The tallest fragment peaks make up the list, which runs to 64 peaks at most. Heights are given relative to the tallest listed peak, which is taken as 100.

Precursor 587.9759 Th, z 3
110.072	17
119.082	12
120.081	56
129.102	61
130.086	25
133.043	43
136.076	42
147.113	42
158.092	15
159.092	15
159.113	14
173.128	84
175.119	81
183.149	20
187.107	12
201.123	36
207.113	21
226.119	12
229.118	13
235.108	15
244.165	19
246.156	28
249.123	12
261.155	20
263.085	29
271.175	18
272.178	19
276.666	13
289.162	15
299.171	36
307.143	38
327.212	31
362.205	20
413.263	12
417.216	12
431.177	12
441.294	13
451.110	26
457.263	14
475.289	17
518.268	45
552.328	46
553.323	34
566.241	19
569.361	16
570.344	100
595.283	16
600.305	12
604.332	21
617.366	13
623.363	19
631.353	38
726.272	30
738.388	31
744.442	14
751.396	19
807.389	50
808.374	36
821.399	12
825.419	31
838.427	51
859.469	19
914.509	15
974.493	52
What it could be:
#1 [+57.0215]-RLPQADSVSFELTNK | 0.70
Precursor neutral mass: 1760.906 Da
Ions assigned: 147.113 y1, 261.155 y2, 362.205 y3, 475.289 y4, 604.332 y5, 751.396 y6, 838.427 y7, 327.212 b2, 552.328 b4, 276.666 b4^2, 623.363 b5, 738.388 b6, 825.419 b7, 129.102 y1-H2O, 130.086 y1-NH3, 821.399 y7-NH3, 120.081 imm. F

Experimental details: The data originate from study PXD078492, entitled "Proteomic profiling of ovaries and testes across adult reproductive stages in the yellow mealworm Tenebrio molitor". Species: Tenebrio molitor. Sample details: material: ovary; time: 1 days post-eclosion. The digest was prepared with trypsin. Note that the data were acquired on Q Exactive HF with HCD fragmentation.